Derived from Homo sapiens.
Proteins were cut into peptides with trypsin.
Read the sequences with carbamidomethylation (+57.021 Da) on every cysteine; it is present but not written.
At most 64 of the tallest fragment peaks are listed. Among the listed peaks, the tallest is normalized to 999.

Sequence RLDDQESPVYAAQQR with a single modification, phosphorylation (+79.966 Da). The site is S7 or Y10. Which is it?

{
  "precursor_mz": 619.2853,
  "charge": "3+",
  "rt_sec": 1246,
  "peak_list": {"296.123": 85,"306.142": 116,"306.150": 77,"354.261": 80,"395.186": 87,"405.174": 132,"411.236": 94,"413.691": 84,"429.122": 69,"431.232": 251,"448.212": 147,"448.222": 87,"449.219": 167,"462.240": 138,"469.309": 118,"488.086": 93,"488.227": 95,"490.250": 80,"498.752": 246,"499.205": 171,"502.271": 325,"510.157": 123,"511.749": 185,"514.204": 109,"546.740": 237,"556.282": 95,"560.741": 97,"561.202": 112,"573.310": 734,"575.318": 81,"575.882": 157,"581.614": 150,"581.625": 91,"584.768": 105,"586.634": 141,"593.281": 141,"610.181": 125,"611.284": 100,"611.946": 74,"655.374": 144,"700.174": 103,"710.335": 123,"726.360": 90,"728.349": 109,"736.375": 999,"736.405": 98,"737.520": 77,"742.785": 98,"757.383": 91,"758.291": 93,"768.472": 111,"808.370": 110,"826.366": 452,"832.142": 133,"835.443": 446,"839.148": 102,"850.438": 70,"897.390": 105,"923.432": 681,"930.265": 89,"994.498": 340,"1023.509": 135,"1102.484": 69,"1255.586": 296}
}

The signal assigned to b9++ at 560.741, y6 at 736.375 and y7 at 835.443 is compatible with S7 and not with Y10. site: S7 | peptide: RLDDQES[+79.9663]PVYAAQQR.

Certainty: secure
Marked peaks:
b5-NH3++ 306.142
b7-H3PO4++ 413.691
y3 431.232
y4 502.271
b9-H3PO4++ 511.749
y5-NH3 556.282
b9++ 560.741
y5 573.310
p-H3PO4+++ 586.634
b10-H3PO4++ 593.281
b5-NH3 611.284
b13-H3PO4++ 728.349
y6 736.375
b7-H3PO4 826.366
y7 835.443
b8-H3PO4 923.432